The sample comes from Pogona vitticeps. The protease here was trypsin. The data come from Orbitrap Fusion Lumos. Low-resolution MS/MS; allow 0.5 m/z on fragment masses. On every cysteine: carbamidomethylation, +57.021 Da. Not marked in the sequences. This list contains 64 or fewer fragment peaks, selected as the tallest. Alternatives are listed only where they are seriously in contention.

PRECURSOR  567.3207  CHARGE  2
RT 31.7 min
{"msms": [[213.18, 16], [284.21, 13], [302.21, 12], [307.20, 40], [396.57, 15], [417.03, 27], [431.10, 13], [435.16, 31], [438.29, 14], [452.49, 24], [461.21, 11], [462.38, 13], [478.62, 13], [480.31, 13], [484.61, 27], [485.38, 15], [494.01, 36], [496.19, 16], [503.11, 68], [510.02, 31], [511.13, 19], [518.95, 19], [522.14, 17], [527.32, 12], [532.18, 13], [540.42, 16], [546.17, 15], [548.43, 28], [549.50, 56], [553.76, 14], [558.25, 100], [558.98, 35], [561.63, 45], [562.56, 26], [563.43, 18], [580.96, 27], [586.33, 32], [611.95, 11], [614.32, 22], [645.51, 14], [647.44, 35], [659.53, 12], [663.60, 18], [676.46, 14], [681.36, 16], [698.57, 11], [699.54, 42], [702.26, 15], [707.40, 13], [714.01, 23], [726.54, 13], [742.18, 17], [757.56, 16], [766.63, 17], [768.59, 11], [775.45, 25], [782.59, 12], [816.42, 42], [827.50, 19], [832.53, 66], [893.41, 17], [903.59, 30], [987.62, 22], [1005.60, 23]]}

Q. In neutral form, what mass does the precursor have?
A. Result 1132.627 Da; calc: (m/z − 1.00728) × 2.

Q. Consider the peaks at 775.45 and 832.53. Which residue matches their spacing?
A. Subtraction gives 57.08, which matches the residue mass of glycine (G) (57.02).

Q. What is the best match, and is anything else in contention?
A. (ac)-STAGKVIKCK
P(correct): 99%

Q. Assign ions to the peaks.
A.
- 213.18: b2-H2O
- 284.21: b3-H2O
- 302.21: b3
- 307.20: y2
- 417.03: y7^2
- 435.16: y3
- 452.49: y8^2
- 503.11: y9^2
- 548.43: y4
- 558.25: precursor-H2O^2
- 586.33: b6
- 647.44: y5
- 681.36: b7-H2O
- 699.54: b7
- 775.45: y6
- 827.50: b8
- 832.53: y7
- 903.59: y8
- 987.62: b9